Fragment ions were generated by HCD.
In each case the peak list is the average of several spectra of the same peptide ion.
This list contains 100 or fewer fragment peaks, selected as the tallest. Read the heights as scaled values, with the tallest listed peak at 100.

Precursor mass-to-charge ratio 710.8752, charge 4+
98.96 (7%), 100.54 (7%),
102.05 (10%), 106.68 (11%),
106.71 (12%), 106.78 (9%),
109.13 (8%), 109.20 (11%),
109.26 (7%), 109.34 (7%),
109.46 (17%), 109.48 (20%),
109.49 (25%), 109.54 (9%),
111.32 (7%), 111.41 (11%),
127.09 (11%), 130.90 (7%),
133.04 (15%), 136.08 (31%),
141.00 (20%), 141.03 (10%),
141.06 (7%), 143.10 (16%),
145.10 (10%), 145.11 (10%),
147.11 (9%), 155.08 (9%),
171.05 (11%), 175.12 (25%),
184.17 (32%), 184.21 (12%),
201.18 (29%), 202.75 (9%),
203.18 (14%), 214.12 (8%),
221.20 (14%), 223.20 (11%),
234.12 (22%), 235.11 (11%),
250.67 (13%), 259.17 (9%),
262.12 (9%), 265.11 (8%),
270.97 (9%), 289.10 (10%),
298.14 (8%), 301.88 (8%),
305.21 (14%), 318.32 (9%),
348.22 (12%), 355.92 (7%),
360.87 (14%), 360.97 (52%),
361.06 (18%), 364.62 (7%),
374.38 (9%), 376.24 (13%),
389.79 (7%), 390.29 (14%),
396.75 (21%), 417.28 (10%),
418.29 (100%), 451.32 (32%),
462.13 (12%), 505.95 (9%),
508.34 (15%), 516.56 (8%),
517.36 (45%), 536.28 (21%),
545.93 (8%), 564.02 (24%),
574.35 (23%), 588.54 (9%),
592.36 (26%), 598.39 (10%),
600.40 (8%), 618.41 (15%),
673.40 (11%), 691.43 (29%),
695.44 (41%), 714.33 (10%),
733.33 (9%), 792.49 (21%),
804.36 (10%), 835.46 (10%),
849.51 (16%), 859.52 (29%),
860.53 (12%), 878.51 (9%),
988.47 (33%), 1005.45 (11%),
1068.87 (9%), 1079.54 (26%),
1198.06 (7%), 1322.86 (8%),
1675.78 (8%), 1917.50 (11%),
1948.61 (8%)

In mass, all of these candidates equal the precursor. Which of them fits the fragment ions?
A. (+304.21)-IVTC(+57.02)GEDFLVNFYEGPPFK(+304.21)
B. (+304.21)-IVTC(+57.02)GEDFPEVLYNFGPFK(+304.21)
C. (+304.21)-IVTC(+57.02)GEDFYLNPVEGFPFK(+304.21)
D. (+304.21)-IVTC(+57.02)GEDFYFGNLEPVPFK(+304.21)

Candidate A. For the b and y ions, the match counts are 12 for A, 9 for B, 9 for C and 9 for D.

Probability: 0.99
Ion assignments:
imm(E) 102.05
imm(C(cam)) 133.04
imm(Y) 136.08
cleaved tag 305.21
y(3)++ 348.22
y(4)++ 396.75
b(1)+ 418.29
y(1)+ 451.32
int. C(+57.02)GED 462.13
b(2)+ 517.36
y(2)+ 598.39
b(3)-H2O+ 600.40
b(3)+ 618.41
y(3)+ 695.44
y(4)+ 792.49
b(5)+ 835.46
y(5)+ 849.51
b(7)+ 1079.54